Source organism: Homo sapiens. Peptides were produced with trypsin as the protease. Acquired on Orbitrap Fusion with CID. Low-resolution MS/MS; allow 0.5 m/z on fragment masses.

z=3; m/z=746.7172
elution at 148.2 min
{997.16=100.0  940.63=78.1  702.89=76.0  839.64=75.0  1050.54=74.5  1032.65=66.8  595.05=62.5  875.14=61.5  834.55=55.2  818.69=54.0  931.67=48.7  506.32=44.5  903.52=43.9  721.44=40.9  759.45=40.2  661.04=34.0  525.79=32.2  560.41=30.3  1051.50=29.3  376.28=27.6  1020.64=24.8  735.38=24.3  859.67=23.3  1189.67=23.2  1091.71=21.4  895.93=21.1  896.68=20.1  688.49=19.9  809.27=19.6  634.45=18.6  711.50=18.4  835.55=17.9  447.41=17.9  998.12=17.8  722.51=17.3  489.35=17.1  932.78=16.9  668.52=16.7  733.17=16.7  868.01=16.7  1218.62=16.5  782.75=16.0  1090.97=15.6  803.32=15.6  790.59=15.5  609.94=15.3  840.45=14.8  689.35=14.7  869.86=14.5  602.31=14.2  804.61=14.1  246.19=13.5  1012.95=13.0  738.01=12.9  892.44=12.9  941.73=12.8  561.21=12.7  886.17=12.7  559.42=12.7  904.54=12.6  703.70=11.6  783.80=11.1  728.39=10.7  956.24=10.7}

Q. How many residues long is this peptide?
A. A total of 17 residues.

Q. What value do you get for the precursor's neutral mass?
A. The neutral mass is 2237.130 Da, from (m/z − 1.00728) × 3.

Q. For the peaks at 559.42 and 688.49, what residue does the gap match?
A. The interval measures 129.07 and matches glutamate (E), residue mass 129.04.

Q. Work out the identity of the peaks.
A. 246.19 = y2; 506.32 = y4; 634.45 = y5; 721.44 = y6; 834.55 = y7; 1020.64 = y8; 1091.71 = y9; 595.05 = y10^2; 668.52 = y11^2; 559.42 = b3; 688.49 = b4; 903.52 = b6; 1050.54 = b7; 1218.62 = b9; 609.94 = b9^2; 702.89 = b10^2; 759.45 = b11^2; 940.63 = b14^2; 997.16 = b15^2; 1032.65 = b16^2; 489.35 = y4-NH3; 931.67 = b14-H2O^2; 722.51 = y6 iso1; 835.55 = y7 iso1; 904.54 = b6 iso1; 1051.50 = b7 iso1

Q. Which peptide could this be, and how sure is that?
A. [+229.1629]-DDVESQFPAWISQFLAR (very strong)

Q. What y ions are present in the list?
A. y2, y4, y5, y6, y7, y8, y9, y10 and y11.

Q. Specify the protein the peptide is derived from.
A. SUN domain-containing protein 2 (SUN2, Q9UH99), residues 451 to 467.

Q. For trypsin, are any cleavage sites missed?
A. No.